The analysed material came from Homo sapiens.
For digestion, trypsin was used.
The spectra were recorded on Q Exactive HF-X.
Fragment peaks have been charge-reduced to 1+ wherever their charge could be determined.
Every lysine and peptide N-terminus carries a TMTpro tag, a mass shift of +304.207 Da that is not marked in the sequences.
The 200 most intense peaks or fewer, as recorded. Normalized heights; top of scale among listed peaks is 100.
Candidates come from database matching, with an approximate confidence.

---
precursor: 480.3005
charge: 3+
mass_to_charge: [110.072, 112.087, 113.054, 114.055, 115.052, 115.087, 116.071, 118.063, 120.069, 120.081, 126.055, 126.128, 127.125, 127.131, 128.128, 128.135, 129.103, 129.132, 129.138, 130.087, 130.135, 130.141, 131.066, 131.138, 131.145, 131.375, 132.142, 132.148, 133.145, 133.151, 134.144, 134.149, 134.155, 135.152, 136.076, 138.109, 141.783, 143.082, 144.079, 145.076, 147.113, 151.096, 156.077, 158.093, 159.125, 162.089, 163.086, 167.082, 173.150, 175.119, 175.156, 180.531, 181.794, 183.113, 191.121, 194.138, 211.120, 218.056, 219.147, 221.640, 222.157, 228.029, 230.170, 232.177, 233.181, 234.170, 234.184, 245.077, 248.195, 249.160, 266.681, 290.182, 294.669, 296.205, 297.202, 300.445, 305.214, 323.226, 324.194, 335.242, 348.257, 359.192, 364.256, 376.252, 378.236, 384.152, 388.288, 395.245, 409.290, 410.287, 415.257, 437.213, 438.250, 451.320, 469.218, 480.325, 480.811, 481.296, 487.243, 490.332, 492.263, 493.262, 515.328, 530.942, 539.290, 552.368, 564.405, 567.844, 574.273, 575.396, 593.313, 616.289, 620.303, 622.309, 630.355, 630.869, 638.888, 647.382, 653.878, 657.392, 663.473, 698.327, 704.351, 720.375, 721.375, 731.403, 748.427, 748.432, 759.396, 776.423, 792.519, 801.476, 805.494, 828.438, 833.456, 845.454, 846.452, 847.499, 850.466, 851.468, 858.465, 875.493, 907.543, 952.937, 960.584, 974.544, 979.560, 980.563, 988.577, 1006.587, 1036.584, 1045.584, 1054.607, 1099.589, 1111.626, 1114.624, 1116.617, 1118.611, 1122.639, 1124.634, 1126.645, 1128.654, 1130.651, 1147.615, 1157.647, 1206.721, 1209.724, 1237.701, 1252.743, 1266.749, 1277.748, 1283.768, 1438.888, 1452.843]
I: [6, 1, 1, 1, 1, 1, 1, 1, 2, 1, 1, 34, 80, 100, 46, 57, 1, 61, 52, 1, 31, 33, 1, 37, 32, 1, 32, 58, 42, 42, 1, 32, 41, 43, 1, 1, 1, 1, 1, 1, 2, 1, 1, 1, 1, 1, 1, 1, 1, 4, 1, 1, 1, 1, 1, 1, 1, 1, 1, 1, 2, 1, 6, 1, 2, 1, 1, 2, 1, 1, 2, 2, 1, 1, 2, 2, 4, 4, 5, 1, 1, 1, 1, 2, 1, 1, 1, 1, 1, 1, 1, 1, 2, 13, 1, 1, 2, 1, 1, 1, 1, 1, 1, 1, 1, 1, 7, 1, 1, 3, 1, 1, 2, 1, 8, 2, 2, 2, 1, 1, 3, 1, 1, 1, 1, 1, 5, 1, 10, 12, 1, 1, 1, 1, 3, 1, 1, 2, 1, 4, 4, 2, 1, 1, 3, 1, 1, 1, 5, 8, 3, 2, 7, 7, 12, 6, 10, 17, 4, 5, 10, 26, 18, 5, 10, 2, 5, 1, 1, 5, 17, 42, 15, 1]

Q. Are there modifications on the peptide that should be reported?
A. The answer is no.

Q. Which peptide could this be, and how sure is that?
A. ARDEVIK [0.99]

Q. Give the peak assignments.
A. 451.320 (y1); 564.405 (y2); 663.473 (y3); 792.519 (y4); 907.543 (y5); 376.252 (b1); 266.681 (b2 2+); 647.382 (b3); 324.194 (b3 2+); 776.423 (b4); 875.493 (b5); 438.250 (b5 2+); 988.577 (b6); 515.328 (b2-NH3); 630.355 (b3-NH3); 759.396 (b4-NH3); 858.465 (b5-NH3); 348.257 (a1); 748.427 (a4); 847.499 (a5); 960.584 (a6); 1438.888 (parent); 112.087 (immonium R-NH3); 305.214 (cleaved tag); 126.128 (tag reporter); 127.125 (tag reporter); 127.131 (tag reporter); 128.128 (tag reporter); 128.135 (tag reporter); 129.132 (tag reporter); 129.138 (tag reporter); 130.135 (tag reporter); 130.141 (tag reporter); 131.138 (tag reporter); 131.145 (tag reporter); 132.142 (tag reporter); 132.148 (tag reporter); 133.145 (tag reporter); 133.151 (tag reporter); 134.144 (tag reporter); 134.149 (tag reporter); 134.155 (tag reporter); 135.152 (tag reporter)

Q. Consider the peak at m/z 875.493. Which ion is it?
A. You are looking at b5 at m/z 875.493, which corresponds to the first 5 residues (ARDEV), charge 1+.

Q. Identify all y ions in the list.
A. y1, y2, y3, y4 and y5.